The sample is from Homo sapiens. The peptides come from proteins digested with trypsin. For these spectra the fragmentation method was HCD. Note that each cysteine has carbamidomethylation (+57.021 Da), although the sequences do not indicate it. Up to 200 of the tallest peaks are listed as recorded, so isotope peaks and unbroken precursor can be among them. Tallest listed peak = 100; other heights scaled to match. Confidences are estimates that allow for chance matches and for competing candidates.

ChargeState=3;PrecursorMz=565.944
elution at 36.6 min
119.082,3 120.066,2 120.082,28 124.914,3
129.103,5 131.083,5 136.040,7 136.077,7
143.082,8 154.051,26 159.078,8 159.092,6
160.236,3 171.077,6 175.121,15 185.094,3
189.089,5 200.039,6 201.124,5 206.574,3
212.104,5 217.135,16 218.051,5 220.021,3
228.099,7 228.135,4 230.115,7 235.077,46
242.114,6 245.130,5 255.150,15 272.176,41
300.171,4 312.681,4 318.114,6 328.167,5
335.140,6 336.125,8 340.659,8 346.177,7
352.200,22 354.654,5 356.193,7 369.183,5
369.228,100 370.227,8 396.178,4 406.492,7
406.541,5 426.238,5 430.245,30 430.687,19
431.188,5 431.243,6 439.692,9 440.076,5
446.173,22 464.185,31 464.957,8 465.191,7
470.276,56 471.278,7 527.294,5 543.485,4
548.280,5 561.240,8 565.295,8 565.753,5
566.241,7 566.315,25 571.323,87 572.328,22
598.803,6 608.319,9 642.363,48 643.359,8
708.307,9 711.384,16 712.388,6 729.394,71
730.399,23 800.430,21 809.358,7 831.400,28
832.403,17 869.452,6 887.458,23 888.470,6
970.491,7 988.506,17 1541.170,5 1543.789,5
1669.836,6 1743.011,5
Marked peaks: y(1) 175.121; y(2) 272.176; y(3) 369.228; y(4) 470.276; y(5) 571.323; y(6) 642.363; y(7) 729.394; y(8) 800.430; y(9) 887.458; y(10) 988.506; b(2) 235.077; b(3) 336.125; b(4) 464.185; b(5) 561.240; b(6) 708.307; b(7) 809.358; y(2)-17 255.150; y(3)-17 352.200; y(6)-18^2+ 312.681; y(7)-18 711.384; y(7)-18^2+ 356.193; y(9)-18 869.452; y(10)-18 970.491; b(2)-64 171.077; b(3)-18 318.114; b(4)-18 446.173; internal-SA-28 131.083; internal-SA 159.078; internal-TS 189.089; internal-TQ-18 212.104; internal-PF-28 217.135; internal-TQ 230.115; internal-PF 245.130; internal-PFT-18 328.167; internal-PFT 346.177; imm F 120.082; y(3) isotope 370.227; b(4) isotope 465.191; y(4) isotope 471.278; y(5) isotope 572.328; y(7)-18 isotope 712.388; y(7) isotope 730.399; y(9) isotope 888.470
Leading candidate: SM(ox)TQPFTSASATTPPR 99%
Calculated mass: 1694.7934 Da
Share of listed intensity explained: 69%
Cleavages seen: 14 of 15
Observed mass: 1694.810 Da
Order not shown by the fragments: S1-M2